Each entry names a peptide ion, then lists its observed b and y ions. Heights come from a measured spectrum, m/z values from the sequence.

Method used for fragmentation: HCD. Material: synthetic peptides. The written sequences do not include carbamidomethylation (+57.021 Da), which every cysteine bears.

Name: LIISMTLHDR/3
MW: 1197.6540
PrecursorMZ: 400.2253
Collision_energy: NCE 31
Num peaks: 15
175.119 68 y1
214.106 14 y3++
227.175 54 b2
270.648 1 y4++
290.146 25 y2
321.172 40 y5++
386.692 28 y6++
427.205 43 y3
430.208 54 y7++
455.265 2 b8++
486.750 60 y8++
540.289 36 y4
641.337 99 y5
772.377 32 y6
859.409 100 y7

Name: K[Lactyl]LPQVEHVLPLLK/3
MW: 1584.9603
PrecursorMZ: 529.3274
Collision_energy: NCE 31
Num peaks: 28
147.113 32 y1
187.144 1 y3++
260.197 19 y2
270.163 10 b4++
314.207 21 b2
373.281 5 y3
410.276 5 y7++
411.260 2 b3
470.334 33 y4
474.797 3 y8++
524.332 5 y9++
539.319 5 b4
558.824 1 b9++
583.418 13 y5
588.361 5 y10++
607.351 3 b10++
636.887 100 y11++
638.387 4 b5
682.486 9 y6
693.429 6 y12++
819.545 11 y7
904.489 1 b7
948.588 10 y8
1003.557 1 b8
1047.656 19 y9
1116.641 2 b9
1175.715 1 y10
1326.778 1 b11

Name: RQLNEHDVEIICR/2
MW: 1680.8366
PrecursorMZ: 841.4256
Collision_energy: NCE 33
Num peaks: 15
175.119 28 y1
335.150 10 y2
448.234 7 y3
521.261 5 y8++
561.270 3 b9++
561.318 45 y4
641.337 15 b5
690.360 30 y5
778.395 5 b6
789.429 33 y6
893.422 4 b7
904.456 42 y7
1041.515 100 y8
1121.533 4 b9
1234.617 2 b10

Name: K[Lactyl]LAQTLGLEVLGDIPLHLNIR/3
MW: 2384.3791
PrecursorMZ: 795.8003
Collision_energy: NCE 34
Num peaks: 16
175.119 24 y1
314.207 23 b2
385.245 39 b3
431.767 14 y7++
513.303 7 b4
515.330 13 y4
652.389 13 y5
765.473 11 y6
784.456 11 b7
862.526 100 y7
975.610 26 y8
1090.637 13 y9
1147.658 57 y10
1260.742 29 y11
1359.811 16 y12
1488.853 11 y13